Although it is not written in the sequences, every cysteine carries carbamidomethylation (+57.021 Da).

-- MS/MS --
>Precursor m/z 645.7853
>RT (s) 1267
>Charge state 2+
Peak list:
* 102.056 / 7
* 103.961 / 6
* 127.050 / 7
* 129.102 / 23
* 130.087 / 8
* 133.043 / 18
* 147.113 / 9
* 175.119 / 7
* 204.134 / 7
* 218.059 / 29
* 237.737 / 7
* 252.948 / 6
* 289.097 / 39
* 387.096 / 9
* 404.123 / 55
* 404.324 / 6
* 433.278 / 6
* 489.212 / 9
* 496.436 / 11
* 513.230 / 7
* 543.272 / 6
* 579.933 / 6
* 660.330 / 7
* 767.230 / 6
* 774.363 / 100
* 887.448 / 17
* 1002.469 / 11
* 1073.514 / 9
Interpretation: CGADIPSQEADK, 0.90
Modifications: only the fixed ones | Elemental formula: C51H83N15O22S | Precursor mass error: +0.2 ppm | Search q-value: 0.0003 | Taxon: Homo sapiens | Measured neutral mass: 1289.556 Da
What each peak is: 102.056 -> immonium E, 129.102 -> y1-H2O, 130.087 -> y1-NH3, 133.043 -> a1, 147.113 -> y1, 218.059 -> b2, 289.097 -> b3, 404.123 -> b4, 513.230 -> internal PSQEA, 774.363 -> y7, 887.448 -> y8, 1002.469 -> y9, 1073.514 -> y10

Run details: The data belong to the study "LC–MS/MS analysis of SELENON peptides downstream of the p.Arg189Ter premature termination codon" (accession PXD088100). Sample source (organism): Homo sapiens. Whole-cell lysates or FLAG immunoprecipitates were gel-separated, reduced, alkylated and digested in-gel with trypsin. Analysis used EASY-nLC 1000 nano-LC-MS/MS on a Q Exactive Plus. Sample conditions: strain: HEK293; material: cultured cells; genotype: expressing SELENON R189* nonsense variant (FLAG-tagged); treatment: sodium selenite; dose: 1 µM; extract: whole-cell lysate, gel-separated. Digestion: trypsin. Tandem mass spectra were obtained by HCD.